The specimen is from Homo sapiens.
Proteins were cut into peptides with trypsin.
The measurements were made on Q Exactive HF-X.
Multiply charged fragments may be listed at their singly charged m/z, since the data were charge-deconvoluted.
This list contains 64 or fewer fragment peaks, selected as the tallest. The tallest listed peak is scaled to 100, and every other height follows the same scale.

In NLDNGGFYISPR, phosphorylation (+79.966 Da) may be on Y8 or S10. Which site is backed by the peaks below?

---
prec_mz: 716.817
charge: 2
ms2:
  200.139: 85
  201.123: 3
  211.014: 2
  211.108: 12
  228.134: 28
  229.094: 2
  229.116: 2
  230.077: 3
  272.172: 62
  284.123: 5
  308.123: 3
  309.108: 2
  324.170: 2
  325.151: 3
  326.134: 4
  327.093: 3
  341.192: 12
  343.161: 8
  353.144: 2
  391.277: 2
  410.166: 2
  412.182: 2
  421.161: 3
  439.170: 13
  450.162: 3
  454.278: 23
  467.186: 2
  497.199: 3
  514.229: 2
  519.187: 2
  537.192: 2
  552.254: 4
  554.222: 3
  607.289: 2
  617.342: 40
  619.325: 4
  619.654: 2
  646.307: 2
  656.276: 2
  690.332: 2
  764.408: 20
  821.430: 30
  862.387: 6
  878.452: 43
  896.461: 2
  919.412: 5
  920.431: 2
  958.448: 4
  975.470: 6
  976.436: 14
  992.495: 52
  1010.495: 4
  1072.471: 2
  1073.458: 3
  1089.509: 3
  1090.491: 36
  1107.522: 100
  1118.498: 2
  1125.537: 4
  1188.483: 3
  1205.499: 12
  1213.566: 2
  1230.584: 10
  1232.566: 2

Placement on S10 fits y3 at 439.170 and y4 at 552.254; placement on Y8 does not. The site of modification is S10; the peptide is NLDNGGFYIS(+79.97)PR.

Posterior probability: 99%
Identified fragments: y10-H3PO4 = 1107.522, a2 = 200.139, y2 = 272.172, y9-H3PO4 = 992.495, y8-H3PO4 = 878.452, y5-H3PO4 = 617.342, y7-H3PO4 = 821.430, b2 = 228.134, y4-H3PO4 = 454.278, y6-H3PO4 = 764.408, y8 = 976.436, y3 = 439.170, b2-NH3 = 211.108, y10 = 1205.499, y3-H3PO4 = 341.192, b3 = 343.161, y6 = 862.387, y7 = 919.412, y4 = 552.254, b3-NH3 = 326.134, int LD-CO = 201.123, b3-H2O = 325.151, y10-NH3 = 1188.483, b6-NH3 = 554.222, y3-H2O = 421.161, b5-NH3 = 497.199, int DN = 230.077, b5 = 514.229, int NGG = 229.094, int LD = 229.116, y9-H2O = 1072.471